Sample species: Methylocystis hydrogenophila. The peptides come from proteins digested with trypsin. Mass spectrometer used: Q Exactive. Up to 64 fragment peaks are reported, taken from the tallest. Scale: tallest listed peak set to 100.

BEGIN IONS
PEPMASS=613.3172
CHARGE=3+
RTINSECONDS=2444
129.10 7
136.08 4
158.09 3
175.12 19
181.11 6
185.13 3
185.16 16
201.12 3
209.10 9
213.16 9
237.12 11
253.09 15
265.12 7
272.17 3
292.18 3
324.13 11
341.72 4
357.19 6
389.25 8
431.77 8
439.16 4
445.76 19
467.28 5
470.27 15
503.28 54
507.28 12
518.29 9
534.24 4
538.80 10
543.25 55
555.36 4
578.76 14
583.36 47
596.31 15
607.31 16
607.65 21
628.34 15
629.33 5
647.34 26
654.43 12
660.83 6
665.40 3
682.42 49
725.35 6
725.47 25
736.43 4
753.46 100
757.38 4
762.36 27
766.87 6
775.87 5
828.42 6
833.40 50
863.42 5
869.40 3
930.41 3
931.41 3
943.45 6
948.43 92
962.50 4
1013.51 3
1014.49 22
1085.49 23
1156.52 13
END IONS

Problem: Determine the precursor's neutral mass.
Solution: That works out to 1836.930 Da: (m/z − 1.00728) × 3.

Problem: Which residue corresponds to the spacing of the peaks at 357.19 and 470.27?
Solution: Observed 113.08, residue mass 113.08, matched to leucine or isoleucine (L/I).

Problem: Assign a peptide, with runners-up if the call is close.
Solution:
  RAEILVAHDADEETIR | 0.99

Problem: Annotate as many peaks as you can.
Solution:
175.12 → y1
389.25 → y3
518.29 → y4
647.34 → y5
762.36 → y6
833.40 → y7
948.43 → y8
1085.49 → y9
543.25 → y9(2+)
1156.52 → y10
578.76 → y10(2+)
357.19 → b3
470.27 → b4
583.36 → b5
292.18 → b5(2+)
682.42 → b6
341.72 → b6(2+)
753.46 → b7
445.76 → b8(2+)
503.28 → b9(2+)
538.80 → b10(2+)
596.31 → b11(2+)
660.83 → b12(2+)
725.35 → b13(2+)
775.87 → b14(2+)
158.09 → y1-NH3
930.41 → y8-H2O
931.41 → y8-NH3
534.24 → y9-H2O(2+)
665.40 → b6-NH3
736.43 → b7-NH3
766.87 → b14-H2O(2+)
555.36 → a5
654.43 → a6
725.47 → a7
607.31 → precursor-H2O(3+)
607.65 → precursor-NH3(3+)
181.11 → internal AH-CO
185.16 → internal LV-CO
209.10 → internal AH
213.16 → internal LV
253.09 → internal HD
324.13 → internal AHD
439.16 → internal HDAD

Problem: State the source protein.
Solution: Leucine--tRNA ligase (leuS, A0A9W6LT46, Methylocystis echinoides), residues 830 to 845; the same sequence is also encoded elsewhere (other genes: 1).

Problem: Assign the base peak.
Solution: For m/z 753.46, the assignment is b7: the first 7 residues (RAEILVA), charge 1+.

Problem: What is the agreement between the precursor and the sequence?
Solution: Computed m/z 613.3183, giving -1.7 ppm error.

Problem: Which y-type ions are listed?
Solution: y1, y3, y4, y5, y6, y7, y8, y9 and y10.